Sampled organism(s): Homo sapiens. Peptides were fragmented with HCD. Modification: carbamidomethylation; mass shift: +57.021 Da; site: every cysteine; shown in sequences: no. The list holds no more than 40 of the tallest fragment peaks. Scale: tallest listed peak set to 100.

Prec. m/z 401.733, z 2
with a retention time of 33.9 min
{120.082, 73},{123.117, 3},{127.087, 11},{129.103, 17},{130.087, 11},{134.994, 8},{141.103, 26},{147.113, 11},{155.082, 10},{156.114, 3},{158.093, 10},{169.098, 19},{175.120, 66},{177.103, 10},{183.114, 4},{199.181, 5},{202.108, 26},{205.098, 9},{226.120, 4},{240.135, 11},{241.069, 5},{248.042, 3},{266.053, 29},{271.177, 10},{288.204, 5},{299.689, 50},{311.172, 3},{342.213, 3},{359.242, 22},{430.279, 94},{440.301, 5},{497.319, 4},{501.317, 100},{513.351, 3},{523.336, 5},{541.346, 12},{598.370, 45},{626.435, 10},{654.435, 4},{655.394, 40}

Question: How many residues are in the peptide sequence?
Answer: 8 residues long.

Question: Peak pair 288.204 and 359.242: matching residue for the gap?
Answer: Spacing 71.038 -> alanine (A), residue mass 71.037.

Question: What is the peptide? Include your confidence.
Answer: FGPAAALR, confident

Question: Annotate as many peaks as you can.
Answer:
175.12 y1 +R
288.20 y2 +L
359.24 y3 +A
430.28 y4 +A
501.32 y5 +A
598.37 y6 +P
299.69 y6^2
655.39 y7 +G
205.10 b2 +FG
158.09 y1-17
271.18 y2-17
342.21 y3-17
177.10 a2
127.09 int GP-28
141.10 int PA-28
155.08 int GP
169.10 int PA
226.12 int GPA
240.14 int PAA
311.17 int PAAA
120.08 imm F

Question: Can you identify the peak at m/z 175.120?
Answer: m/z 175.120 is assigned as y1, that is, the last residue (R), charge 1+.

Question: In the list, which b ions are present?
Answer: b2.

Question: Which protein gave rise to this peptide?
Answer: Mitogen-activated protein kinase kinase kinase 13 (MAP3K13, O43283), residues 673 to 680.

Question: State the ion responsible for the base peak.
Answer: Ion y5 is the peak at m/z 501.317: the last 5 residues (AAALR), charge 1+.